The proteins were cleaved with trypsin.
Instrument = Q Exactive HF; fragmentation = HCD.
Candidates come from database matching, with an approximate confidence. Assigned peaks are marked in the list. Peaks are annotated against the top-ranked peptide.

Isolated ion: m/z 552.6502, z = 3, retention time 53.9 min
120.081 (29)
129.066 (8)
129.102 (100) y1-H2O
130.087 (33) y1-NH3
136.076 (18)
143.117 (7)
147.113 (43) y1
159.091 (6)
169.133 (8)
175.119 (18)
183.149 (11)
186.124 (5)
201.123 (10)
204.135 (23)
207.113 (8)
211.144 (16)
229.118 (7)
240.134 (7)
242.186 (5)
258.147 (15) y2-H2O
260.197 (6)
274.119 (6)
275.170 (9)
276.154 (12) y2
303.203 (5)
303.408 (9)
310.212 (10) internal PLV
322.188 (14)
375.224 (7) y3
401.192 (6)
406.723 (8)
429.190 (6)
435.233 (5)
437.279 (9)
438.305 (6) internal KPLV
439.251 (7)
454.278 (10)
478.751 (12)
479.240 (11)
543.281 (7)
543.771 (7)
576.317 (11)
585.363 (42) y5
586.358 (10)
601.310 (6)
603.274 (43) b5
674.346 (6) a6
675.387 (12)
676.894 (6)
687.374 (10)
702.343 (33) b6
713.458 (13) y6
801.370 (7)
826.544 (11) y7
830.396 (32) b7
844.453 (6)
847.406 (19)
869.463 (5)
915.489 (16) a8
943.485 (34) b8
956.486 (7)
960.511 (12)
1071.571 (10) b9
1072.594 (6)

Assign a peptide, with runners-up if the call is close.
SRETEVQLKPLVEK
Assignment confidence: 0.99

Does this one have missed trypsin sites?
1 in total, after R2.

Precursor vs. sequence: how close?
We calculate m/z 552.6491, so the error is +2.0 ppm.

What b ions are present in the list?
b5, b6, b7, b8 and b9.